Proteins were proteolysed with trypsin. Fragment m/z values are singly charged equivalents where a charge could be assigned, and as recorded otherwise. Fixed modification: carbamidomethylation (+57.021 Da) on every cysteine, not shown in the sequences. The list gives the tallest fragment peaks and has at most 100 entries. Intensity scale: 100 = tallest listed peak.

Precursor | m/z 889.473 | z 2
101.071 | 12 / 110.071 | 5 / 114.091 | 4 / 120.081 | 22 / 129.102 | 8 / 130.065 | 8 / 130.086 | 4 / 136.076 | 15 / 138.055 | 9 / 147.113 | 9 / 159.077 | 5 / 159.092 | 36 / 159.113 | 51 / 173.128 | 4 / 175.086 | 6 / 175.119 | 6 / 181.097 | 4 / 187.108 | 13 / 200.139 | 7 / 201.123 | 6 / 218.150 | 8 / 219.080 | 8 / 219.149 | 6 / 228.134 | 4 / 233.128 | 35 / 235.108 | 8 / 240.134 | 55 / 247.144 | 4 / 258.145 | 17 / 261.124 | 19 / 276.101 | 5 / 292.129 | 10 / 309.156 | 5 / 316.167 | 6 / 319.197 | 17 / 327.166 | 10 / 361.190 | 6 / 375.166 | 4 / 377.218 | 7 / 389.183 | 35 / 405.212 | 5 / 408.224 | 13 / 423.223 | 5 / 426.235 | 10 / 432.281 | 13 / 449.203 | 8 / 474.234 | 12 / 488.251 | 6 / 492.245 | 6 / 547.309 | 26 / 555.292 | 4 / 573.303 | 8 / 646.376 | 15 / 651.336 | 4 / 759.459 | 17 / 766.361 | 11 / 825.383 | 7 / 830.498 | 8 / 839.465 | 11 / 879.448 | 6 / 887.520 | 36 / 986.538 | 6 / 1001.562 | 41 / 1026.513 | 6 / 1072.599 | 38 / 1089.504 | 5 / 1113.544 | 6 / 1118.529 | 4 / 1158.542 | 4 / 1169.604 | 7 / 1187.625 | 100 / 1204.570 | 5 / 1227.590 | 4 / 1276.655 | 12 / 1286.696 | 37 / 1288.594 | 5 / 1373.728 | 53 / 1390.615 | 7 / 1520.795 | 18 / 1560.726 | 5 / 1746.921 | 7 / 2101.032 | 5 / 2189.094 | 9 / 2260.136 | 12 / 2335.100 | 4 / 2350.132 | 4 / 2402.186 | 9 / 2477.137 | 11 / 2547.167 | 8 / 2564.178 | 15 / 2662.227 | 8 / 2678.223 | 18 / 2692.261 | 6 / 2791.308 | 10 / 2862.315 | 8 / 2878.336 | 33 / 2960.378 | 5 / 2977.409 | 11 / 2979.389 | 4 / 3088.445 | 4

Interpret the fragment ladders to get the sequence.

Precursor m/z 889.473, charge 2+, neutral mass 1776.931 Da.

y ladder, read from the C-terminal end, beginning with water plus a proton (19.018):
y1 147.113: +128.095 = K
y2 218.150: +71.037 = A
y3 319.197: +101.047 = T
y4 432.281: +113.084 = L/I
y5 547.309: +115.028 = D
y6 646.376: +99.067 = V
y7 759.459: +113.083 = L/I
y8 830.498: +71.039 = A
y9 887.520: +57.022 = G
y10 1001.562: +114.042 = N
y11 1072.599: +71.037 = A
y12 1187.625: +115.026 = D
y13 1286.696: +99.071 = V
y14 1373.728: +87.032 = S
y15 1520.795: +147.067 = F
The last y ion falls 257.14 short of MH+, which corresponds to a gap that could be E + K, or R + T

b ladder, read from the N-terminal end, beginning with a proton (1.007):
b2 159.077: +158.070 = a gap that could be A + S, or G + T
b3 258.145: +99.068 = V
b4 405.212: +147.067 = F
b5 492.245: +87.033 = S

Partial sequence: [gap 158.070]VFSVDANGALVDLTAK. L = Leu or Ile.

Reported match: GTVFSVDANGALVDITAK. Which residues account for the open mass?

The gap of 158.070 is GT, calculated 158.069.
Its calculated mass is 1776.926 Da, and the precursor gives 1776.931.

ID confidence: 0.99
Peak annotations:
120.081 immonium F
129.102 y(1)-18
130.086 y(1)-17
147.113 y(1)
159.077 b(2)
159.113 internal-SV-28
187.108 internal-SV
200.139 y(2)-18
201.123 y(2)-17
218.150 y(2)
219.149 internal-VF-28
235.108 internal-FS
240.134 b(3)-18
247.144 internal-VF
258.145 b(3)
319.197 y(3)
377.218 a(4)
405.212 b(4)
432.281 y(4)
449.203 internal-FSVD
474.234 b(5)-18
492.245 b(5)
547.309 y(5)
573.303 b(6)-18
646.376 y(6)
759.459 y(7)
830.498 y(8)
887.520 y(9)
1001.562 y(10)
1072.599 y(11)
1187.625 y(12)
1286.696 y(13)
1373.728 y(14)
1520.795 y(15)